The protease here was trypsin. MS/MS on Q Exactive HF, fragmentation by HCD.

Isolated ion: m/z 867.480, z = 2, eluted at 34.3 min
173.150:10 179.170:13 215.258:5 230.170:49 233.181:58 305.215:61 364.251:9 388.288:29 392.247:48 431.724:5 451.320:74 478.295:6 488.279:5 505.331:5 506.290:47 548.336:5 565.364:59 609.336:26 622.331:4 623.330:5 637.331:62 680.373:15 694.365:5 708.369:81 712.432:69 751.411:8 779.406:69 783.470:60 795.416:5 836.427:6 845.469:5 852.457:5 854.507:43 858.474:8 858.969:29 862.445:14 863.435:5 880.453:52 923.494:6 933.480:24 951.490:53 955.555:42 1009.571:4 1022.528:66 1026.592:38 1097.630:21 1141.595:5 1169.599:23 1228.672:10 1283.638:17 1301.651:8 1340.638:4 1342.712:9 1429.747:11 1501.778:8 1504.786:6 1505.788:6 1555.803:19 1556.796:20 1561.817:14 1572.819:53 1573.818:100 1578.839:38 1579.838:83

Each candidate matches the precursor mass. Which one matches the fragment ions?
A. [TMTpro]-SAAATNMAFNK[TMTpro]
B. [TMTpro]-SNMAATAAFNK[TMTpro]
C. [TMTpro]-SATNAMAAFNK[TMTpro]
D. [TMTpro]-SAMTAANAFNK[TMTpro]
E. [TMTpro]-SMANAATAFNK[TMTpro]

Best fit: B
Per candidate, the matched b and y ions number 10 for A, 20 for B, 12 for C, 10 for D and 14 for E.

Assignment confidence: secure
Peak labels:
mz,ion
305.215,tag ion
364.251,a1
392.247,b1
451.320,y1
478.295,a2
488.279,b2-H2O
506.290,b2
548.336,y2-NH3
565.364,y2
609.336,a3
637.331,b3
680.373,a4
708.369,b4
712.432,y3
751.411,a5
779.406,b5
783.470,y4
852.457,a6
854.507,y5
858.474,p-H2O 2+
858.969,p-NH3 2+
862.445,b6-H2O
863.435,b6-NH3
880.453,b6
923.494,a7
933.480,b7-H2O
951.490,b7
955.555,y6
1009.571,y7-NH3
1022.528,b8
1026.592,y7
1097.630,y8
1141.595,a9
1169.599,b9
1228.672,y9
1283.638,b10
1342.712,y10